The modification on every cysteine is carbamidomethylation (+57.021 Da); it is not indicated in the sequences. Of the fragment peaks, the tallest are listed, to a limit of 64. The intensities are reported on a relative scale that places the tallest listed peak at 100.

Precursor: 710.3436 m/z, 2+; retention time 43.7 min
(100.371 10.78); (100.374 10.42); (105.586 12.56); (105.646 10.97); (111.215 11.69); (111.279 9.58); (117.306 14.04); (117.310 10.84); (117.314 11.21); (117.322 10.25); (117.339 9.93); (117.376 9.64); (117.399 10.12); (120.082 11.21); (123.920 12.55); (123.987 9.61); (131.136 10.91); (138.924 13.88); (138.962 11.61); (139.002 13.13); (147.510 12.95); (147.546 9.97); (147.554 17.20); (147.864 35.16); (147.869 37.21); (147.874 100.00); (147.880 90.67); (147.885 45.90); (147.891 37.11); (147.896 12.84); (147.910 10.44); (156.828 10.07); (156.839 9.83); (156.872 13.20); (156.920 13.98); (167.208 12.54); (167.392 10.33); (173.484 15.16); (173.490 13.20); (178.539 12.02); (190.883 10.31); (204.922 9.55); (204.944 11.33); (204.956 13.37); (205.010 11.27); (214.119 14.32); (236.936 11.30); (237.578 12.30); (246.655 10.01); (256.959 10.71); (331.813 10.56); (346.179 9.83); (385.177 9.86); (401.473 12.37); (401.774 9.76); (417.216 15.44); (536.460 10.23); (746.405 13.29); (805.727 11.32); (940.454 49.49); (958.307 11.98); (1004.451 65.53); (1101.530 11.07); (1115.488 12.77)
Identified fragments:
- b3 +FTP, 346.179
- b4 +A, 417.216
- immonium F, 120.082
Suggested sequence: FTPAPDTGRAACR - tentative
Neutral mass: 1418.673 Da

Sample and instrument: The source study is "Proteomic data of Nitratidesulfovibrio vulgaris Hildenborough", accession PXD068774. The sample is from Nitratidesulfovibrio vulgaris str. Hildenborough. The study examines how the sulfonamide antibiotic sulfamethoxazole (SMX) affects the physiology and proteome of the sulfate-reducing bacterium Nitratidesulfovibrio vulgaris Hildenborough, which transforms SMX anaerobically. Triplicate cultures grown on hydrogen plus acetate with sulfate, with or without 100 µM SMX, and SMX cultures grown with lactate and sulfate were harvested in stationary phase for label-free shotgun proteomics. Protein cleavage by trypsin. Spectra were recorded on Orbitrap Fusion using HCD fragmentation.